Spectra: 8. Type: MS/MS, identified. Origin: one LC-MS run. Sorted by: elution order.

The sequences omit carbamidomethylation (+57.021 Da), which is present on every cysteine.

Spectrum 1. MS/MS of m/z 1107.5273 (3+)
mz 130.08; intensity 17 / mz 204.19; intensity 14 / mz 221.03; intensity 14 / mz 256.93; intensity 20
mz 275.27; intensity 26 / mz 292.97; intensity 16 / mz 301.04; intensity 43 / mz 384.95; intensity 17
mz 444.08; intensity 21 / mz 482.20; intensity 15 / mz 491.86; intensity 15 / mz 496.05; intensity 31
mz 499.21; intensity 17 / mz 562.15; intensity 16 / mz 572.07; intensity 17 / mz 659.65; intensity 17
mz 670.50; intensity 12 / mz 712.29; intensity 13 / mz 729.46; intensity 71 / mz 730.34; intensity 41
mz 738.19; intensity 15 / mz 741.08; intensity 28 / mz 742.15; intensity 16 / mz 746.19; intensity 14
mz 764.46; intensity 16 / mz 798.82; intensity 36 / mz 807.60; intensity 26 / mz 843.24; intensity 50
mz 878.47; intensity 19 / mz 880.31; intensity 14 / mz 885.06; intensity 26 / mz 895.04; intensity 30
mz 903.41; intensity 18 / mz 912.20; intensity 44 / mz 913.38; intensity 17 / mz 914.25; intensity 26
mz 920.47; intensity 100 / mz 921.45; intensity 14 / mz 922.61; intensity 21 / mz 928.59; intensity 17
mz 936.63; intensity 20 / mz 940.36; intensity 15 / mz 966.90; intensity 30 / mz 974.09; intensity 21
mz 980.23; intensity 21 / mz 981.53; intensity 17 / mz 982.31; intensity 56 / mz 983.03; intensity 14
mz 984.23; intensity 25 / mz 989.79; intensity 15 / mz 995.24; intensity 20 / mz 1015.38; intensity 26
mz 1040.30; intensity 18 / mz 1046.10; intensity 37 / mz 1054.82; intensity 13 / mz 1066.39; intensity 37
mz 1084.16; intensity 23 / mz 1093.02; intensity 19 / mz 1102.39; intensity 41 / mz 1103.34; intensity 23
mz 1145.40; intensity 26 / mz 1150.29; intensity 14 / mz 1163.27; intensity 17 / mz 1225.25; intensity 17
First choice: SGRPPPGEMATGSQQPQQQQQSTANPAASQQK
How sure: high
Annotation:
275.27 → y2
301.04 → b3
712.29 → y7-NH3
729.46 → y7
730.34 → y7 iso1
843.24 → y8
914.25 → y9
920.47 → y17²⁺
980.23 → b10
982.31 → b19²⁺
984.23 → y18²⁺
1015.38 → y10
1046.10 → b20²⁺
1102.39 → y11
1103.34 → y11 iso1
1225.25 → b13

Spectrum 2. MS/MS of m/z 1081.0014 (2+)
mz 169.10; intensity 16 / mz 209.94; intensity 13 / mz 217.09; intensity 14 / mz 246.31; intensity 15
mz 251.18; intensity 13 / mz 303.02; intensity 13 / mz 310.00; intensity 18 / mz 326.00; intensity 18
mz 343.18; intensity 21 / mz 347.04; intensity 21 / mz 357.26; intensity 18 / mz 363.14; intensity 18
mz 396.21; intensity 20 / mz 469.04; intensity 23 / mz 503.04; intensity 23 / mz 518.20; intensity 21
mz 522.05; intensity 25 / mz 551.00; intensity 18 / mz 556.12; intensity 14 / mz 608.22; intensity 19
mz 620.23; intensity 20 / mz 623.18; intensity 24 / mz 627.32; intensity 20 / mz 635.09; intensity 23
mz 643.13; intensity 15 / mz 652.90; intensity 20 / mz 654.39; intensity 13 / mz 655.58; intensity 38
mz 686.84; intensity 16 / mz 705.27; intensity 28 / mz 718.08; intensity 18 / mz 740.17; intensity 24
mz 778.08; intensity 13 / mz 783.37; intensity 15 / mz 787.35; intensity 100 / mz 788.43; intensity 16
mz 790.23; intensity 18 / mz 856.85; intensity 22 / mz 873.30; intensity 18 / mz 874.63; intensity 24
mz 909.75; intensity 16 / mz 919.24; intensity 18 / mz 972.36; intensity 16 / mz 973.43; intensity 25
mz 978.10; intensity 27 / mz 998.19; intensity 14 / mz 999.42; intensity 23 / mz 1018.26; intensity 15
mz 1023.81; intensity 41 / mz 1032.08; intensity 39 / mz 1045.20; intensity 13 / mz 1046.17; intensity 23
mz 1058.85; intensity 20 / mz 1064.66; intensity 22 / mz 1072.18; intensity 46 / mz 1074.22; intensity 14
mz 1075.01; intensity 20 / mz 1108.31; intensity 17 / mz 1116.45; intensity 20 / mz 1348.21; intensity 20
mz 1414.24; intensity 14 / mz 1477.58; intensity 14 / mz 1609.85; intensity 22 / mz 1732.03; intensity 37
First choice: GGGGGGSGALSDGDGSGKPLVDSEK
How sure: high
Annotation:
343.18 → b6
363.14 → y3
469.04 → b8-H2O
740.17 → b11-H2O
787.35 → y7
788.43 → y7 iso1
873.30 → b12
972.36 → y9
1023.81 → y23²⁺
1072.18 → precursor-H2O²⁺
1116.45 → y11
1732.03 → y18

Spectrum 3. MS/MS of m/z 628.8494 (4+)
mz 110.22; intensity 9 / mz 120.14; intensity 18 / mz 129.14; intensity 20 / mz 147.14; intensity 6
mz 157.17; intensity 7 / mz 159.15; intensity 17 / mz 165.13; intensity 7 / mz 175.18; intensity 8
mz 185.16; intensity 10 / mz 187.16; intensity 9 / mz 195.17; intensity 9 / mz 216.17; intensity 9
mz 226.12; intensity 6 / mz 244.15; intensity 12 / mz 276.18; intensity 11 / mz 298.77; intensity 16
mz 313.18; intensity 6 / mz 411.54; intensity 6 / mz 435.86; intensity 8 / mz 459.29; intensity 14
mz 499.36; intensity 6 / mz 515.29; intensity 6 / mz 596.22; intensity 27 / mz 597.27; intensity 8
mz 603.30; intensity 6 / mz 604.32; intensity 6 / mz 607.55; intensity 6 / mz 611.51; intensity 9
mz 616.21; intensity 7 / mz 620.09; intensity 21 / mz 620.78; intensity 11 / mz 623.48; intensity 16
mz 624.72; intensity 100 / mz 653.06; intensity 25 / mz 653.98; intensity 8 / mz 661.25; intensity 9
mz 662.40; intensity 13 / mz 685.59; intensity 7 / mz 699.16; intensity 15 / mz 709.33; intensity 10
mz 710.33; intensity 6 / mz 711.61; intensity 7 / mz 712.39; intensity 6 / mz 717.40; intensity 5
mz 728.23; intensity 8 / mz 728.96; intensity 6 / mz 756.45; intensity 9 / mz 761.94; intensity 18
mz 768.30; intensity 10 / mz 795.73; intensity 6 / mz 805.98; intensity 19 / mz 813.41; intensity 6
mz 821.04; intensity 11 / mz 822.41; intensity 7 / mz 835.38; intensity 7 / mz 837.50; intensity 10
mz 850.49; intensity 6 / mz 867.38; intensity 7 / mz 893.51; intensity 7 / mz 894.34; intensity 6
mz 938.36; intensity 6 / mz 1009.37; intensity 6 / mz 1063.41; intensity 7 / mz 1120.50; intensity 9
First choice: QTTSNLGHLQKPSVQALIHGLNR
How sure: very high
Annotation:
110.22 → immonium H
175.18 → y1
298.77 → y5²⁺
313.18 → b3-H2O
435.86 → y12³⁺ or b12³⁺
459.29 → y4
596.22 → y5
597.27 → y5 iso1
623.48 → y17³⁺
624.72 → precursor-H2O⁴⁺
653.06 → y12²⁺
661.25 → y18³⁺
699.16 → y19³⁺
709.33 → y6
728.23 → y20³⁺
761.94 → y21³⁺
893.51 → y8
1063.41 → b10-NH3
1120.50 → y10

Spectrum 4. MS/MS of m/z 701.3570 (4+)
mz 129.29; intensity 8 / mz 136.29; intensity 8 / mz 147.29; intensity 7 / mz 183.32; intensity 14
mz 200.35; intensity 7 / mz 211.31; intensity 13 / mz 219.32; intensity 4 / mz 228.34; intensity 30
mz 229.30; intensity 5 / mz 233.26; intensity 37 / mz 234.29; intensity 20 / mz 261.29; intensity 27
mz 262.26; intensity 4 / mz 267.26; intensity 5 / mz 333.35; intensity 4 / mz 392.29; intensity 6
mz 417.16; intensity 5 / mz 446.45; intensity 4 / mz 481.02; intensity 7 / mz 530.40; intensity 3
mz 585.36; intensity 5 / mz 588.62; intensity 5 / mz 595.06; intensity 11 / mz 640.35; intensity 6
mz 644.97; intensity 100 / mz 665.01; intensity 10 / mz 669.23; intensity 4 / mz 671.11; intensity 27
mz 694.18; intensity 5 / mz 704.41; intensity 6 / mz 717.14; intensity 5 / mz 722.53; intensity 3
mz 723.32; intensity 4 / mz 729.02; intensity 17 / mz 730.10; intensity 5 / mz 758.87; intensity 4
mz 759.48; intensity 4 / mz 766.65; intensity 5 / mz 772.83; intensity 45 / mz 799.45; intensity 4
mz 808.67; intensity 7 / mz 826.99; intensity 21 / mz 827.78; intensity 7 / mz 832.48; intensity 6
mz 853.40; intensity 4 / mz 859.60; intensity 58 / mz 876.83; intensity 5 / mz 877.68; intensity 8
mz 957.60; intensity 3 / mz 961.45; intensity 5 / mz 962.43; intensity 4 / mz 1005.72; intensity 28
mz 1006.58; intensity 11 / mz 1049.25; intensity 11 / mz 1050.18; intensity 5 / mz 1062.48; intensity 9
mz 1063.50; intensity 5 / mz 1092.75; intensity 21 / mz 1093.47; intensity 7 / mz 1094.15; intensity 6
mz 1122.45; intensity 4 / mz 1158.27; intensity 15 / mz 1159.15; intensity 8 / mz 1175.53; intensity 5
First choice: INPYMSSPCHVEVILTEKEELVSK
How sure: very high
Annotation:
129.29 → y1-H2O
136.29 → immonium Y
147.29 → y1
200.35 → a2
211.31 → b2-NH3
228.34 → b2
333.35 → y3
446.45 → y4
588.62 → y10²⁺
644.97 → y11²⁺
665.01 → y17-H2O³⁺
671.11 → y17³⁺
704.41 → y6
729.02 → y19³⁺
772.83 → y20³⁺
808.67 → y14²⁺
826.99 → y21³⁺
832.48 → y7
859.60 → y22³⁺
1005.72 → y17²⁺
1049.25 → y18²⁺
1062.48 → y9
1063.50 → y9 iso1
1092.75 → y19²⁺
1158.27 → y20²⁺

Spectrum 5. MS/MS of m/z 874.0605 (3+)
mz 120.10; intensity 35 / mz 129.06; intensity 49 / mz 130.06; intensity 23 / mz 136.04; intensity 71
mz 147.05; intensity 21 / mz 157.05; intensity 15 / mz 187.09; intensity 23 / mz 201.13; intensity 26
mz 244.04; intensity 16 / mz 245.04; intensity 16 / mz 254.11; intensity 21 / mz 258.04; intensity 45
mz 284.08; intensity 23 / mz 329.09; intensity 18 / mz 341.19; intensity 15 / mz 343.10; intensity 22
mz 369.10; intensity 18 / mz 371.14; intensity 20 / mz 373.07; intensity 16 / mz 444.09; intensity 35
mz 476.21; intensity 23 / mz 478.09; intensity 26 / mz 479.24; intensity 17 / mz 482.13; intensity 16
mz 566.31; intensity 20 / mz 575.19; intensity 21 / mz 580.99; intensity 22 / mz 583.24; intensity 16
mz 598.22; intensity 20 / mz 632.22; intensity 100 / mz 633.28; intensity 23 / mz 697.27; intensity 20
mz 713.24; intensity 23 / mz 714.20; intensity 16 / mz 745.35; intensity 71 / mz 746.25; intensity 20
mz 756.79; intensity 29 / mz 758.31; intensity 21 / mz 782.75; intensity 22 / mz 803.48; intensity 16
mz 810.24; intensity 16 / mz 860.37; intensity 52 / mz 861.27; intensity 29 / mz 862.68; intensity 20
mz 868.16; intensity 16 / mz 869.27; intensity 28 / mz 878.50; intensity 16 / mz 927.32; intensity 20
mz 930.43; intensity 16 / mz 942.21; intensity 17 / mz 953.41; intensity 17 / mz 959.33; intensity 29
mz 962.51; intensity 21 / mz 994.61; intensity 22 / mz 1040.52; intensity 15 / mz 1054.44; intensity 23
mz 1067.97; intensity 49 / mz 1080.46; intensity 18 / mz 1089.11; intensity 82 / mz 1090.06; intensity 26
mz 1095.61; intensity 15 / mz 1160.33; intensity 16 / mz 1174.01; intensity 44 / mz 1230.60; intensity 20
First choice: AGEADPGVISEDEDEFVFDNLSHK
How sure: very high
Annotation:
120.10 → immonium F
129.06 → b2 or y1-H2O
147.05 → y1
258.04 → b3
284.08 → y2
329.09 → b4
371.14 → y3
444.09 → b5
598.22 → y5 or b7
697.27 → b8
713.24 → y6
810.24 → b9
860.37 → y7
861.27 → y7 iso1
868.16 → precursor-H2O³⁺
959.33 → y8
962.51 → y16²⁺
1040.52 → y18²⁺
1089.11 → y19²⁺

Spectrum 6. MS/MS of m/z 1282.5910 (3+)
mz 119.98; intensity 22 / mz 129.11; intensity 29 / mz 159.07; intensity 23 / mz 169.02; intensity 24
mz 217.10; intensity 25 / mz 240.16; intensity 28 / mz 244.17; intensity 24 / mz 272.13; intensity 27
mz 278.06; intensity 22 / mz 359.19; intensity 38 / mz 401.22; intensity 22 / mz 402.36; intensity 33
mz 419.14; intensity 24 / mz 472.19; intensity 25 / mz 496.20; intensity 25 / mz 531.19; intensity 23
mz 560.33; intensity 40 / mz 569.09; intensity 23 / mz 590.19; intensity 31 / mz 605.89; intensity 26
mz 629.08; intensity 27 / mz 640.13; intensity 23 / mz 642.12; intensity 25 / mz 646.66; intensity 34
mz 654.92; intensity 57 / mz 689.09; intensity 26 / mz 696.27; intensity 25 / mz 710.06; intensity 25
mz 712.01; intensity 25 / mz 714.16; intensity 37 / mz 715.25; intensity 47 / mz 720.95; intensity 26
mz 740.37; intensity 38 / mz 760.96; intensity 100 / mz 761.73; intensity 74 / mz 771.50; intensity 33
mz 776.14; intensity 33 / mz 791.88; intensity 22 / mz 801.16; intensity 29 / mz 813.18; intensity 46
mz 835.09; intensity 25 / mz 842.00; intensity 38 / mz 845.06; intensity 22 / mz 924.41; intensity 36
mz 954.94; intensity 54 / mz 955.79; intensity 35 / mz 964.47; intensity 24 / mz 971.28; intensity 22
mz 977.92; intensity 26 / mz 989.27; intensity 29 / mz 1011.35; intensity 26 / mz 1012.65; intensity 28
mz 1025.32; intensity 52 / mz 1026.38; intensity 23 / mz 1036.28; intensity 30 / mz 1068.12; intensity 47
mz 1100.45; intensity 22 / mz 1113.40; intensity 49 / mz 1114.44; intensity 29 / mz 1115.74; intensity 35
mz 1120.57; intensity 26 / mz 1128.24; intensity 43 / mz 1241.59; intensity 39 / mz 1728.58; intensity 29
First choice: IMRPTDVPDQGLLCDLLWSDPDKDTMGWGENDR
How sure: high
Annotation:
159.07 → immonium W
590.19 → y5
605.89 → b11²⁺
654.92 → y11²⁺
696.27 → b6-H2O
714.16 → b6
760.96 → y13²⁺
776.14 → y6
813.18 → b7
954.94 → y16²⁺
1011.35 → y17²⁺
1025.32 → b9
1026.38 → b9 iso1
1068.12 → y18²⁺

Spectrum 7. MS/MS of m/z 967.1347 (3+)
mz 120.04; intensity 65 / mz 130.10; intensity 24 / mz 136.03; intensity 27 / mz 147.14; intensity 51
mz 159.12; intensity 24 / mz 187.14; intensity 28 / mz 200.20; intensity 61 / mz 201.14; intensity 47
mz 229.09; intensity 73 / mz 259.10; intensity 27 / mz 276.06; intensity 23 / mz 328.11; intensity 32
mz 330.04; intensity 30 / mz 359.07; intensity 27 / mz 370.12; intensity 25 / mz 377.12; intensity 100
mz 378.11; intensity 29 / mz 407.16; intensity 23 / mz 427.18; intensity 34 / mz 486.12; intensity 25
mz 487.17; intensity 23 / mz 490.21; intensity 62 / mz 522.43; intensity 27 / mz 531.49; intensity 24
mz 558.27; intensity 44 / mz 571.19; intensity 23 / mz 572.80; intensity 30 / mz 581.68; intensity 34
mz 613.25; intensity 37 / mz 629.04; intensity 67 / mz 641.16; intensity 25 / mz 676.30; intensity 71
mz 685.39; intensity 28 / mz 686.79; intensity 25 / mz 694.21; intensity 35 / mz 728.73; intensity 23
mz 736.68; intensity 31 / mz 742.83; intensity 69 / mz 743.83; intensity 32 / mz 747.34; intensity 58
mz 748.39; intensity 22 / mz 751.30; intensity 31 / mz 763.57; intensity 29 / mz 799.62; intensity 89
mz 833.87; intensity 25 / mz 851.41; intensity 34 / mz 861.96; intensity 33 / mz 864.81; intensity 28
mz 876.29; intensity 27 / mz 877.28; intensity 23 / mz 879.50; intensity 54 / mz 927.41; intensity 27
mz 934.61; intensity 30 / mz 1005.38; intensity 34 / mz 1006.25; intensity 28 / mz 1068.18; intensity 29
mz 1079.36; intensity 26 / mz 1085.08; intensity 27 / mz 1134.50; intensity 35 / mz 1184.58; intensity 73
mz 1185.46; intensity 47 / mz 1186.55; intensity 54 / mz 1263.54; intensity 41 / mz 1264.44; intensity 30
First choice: LDESLTYQQFLAQVEEEEAWITEK
How sure: very high
Annotation:
120.04 → immonium F
136.03 → immonium Y
147.14 → y1
159.12 → immonium W
229.09 → b2
259.10 → y2-NH3
276.06 → y2
330.04 → a3
359.07 → y3-H2O
377.12 → y3
378.11 → y3 iso1
427.18 → b4-H2O
490.21 → y4
558.27 → b5
676.30 → y5
747.34 → y6
748.39 → y6 iso1
876.29 → y7
1005.38 → y8
1068.18 → b18-H2O²⁺
1134.50 → y9
1263.54 → y10
1264.44 → y10 iso1

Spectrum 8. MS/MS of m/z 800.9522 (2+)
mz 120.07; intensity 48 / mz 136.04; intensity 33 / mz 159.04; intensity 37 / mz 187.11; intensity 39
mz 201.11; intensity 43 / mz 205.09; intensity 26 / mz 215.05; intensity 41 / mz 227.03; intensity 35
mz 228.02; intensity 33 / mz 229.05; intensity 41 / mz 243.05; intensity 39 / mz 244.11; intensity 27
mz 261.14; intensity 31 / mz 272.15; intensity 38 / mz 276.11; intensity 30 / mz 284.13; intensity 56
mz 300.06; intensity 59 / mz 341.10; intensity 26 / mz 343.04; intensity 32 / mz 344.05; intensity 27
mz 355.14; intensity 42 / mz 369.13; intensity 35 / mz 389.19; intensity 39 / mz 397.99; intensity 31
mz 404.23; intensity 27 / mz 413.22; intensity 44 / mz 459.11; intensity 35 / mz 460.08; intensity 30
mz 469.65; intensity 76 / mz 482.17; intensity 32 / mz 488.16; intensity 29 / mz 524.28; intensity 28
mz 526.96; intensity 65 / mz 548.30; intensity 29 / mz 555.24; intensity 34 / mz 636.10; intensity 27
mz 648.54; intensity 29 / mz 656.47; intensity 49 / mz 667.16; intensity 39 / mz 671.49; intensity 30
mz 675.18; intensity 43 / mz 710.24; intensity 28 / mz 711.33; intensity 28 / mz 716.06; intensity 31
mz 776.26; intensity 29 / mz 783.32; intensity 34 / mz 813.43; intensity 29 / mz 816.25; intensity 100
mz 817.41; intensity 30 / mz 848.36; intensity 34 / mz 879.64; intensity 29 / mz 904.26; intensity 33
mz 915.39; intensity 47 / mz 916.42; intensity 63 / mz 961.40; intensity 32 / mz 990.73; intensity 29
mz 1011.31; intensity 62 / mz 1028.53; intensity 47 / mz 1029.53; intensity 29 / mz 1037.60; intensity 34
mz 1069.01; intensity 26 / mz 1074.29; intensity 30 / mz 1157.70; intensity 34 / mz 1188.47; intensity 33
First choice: DALINLISCLVLEK
How sure: very high
Annotation:
159.04 → a2
187.11 → b2
272.15 → a3
276.11 → y2
300.06 → b3
389.19 → y3
413.22 → b4
488.16 → y4
848.36 → y7
961.40 → y8
1074.29 → y9
1188.47 → y10

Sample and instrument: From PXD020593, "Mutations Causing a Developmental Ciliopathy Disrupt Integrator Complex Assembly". Species in the dataset: Drosophila melanogaster and Homo sapiens. Nuclear extracts, anti-FLAG agarose immunoprecipitation, S-Trap digestion with trypsin; nanoLC-MS/MS on C18 PepMap column, Orbitrap Fusion, positive mode top-speed DDA with ion-trap CID MS/MS, label free. Sample conditions: strain: S2. Digested with trypsin. These spectra were measured on Orbitrap Fusion. Expect fragment mass errors of up to 0.5 m/z.